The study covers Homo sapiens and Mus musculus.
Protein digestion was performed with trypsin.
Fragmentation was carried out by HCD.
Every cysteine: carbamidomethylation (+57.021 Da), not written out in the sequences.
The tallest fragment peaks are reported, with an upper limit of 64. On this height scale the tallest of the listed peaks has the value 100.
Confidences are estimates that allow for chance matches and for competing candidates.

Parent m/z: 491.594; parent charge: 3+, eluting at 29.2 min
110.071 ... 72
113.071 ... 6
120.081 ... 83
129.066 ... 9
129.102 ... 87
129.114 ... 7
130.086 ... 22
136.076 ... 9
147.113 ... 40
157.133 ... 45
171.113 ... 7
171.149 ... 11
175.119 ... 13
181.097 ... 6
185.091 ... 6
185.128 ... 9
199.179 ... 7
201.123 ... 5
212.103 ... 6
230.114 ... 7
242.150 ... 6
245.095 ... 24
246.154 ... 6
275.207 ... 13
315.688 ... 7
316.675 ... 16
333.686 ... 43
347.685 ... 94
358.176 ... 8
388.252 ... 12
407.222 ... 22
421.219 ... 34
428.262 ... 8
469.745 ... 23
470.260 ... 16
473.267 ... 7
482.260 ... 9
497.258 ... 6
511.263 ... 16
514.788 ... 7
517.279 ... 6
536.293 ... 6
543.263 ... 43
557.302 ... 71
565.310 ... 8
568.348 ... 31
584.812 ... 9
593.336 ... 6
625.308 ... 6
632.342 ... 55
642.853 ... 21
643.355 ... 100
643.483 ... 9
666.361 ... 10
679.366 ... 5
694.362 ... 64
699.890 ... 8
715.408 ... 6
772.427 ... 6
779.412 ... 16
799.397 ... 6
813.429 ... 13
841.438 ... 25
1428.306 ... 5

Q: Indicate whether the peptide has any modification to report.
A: Yes: oxidation on M9.

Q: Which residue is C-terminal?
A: It is lysine (K).

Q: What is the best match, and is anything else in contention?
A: {"SRALEHFPM(+15.99)LQK": "secure"}

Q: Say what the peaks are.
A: 347.685 [b6²⁺], 129.102 [y1-H2O], 120.081 [Imm-F], 110.071 [Imm-H], 557.302 [b5], 694.362 [b6], 632.342 [y5], 157.133 [internal-AL-CO], 543.263 [b9²⁺], 147.113 [y1], 421.219 [b7²⁺], 568.348 [y5-CH4SO], 841.438 [b7], 245.095 [internal-PM(+15.99)], 469.745 [b8²⁺], 130.086 [y1-NH3], 470.260 [precursor-CH4SO³⁺], 316.675 [y5²⁺], 779.412 [y6], 388.252 [y3], 185.128 [internal-AL], 428.262 [b4], 129.114 [Imm-R], 715.408 [y6-CH4SO], 517.279 [y4-H2O], 242.150 [internal-LQ]

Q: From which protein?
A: Glycerol-3-phosphate dehydrogenase, mitochondrial (GPD2, P43304, Homo sapiens), residues 198 to 209; number of other genes with the same peptide: 1.

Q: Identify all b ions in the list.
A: b4, b5, b6, b7, b8 and b9.